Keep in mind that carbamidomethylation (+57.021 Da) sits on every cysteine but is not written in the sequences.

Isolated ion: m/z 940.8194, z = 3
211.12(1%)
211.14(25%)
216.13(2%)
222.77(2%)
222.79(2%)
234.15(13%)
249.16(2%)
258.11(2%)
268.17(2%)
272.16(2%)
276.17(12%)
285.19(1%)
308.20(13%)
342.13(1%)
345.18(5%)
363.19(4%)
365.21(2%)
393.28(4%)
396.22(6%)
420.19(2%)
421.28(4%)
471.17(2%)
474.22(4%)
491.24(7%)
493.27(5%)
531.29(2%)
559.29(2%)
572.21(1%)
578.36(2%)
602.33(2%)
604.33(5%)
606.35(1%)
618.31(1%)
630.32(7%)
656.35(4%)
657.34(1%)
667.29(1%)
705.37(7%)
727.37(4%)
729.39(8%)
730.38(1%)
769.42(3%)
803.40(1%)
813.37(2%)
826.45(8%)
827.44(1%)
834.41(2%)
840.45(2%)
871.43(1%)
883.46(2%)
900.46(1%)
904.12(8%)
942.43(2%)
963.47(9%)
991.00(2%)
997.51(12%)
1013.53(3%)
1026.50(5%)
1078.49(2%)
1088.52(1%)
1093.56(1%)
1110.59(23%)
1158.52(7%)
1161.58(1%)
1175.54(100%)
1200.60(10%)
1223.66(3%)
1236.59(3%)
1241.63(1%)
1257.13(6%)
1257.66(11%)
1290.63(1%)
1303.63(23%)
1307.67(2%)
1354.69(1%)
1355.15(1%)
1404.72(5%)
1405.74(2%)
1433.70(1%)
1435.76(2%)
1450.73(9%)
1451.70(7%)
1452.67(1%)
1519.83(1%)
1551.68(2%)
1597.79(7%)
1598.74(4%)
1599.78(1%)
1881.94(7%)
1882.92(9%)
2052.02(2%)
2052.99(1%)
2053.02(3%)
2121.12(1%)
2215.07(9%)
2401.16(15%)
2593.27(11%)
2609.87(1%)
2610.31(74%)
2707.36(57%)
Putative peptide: LPPLGQYAVGNLFFKPDEETLQESK
ID confidence: 99%
Other contenders: none close
Error: -0.6 ppm; Matched intensity: 77%; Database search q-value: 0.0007; Measured neutral mass: 2819.436 Da; Order not shown by the fragments: G5-Q6, G10-N11, S24-K25
Fragment annotation:
y10 1175.54
y23 2610.31
y24 2707.36
b2 211.14
y11 1303.63
b11 1110.59
y2 234.15
b3 308.20
internal-FK 276.17
y23-NH3 2593.27
y21 2+ 1200.60
y19 2215.07
y12 1450.73
y8 963.47
y10-NH3 1158.52
internal-PLGQYA 630.32
y16 1881.94
y6 705.37
y4 491.24
y13 1597.79
y22 2+ 1257.13
internal-PLGQ 396.22
y3-H2O 345.18
y5 604.33
internal-PPLGQ 493.27
y18 2+ 1026.50
b4 421.28
y3 363.19
a4 393.28
y4-NH3 474.22
y18 13C 2053.02
b12 1223.66
b7 769.42
y7 834.41
internal-PLG 268.17
internal-PDEE 471.17
internal-PLGQY 559.29
y17 2+ 991.00
y18 2052.02
internal-QE 258.11
y9 1078.49
a6 578.36
internal-GQYA 420.19
b8 840.45
y2-H2O 216.13
b6 606.35
y12-NH3 1433.70
b11-NH3 1093.56
internal-PDEET 572.21
internal-PDE 342.13

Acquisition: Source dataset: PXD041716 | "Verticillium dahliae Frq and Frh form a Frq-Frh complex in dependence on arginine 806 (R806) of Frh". Source species: Verticillium dahliae JR2. Recorded for this sample: strain: JR2; material: mycelium; medium: simulated xylem medium; time: 2 days; extract: GFP pull-down eluate. The proteins were cleaved with trypsin. The instrument in this experiment was Q Exactive HF. These are deconvoluted peaks, so an ion of higher charge, the precursor included, can appear at its 1+ m/z.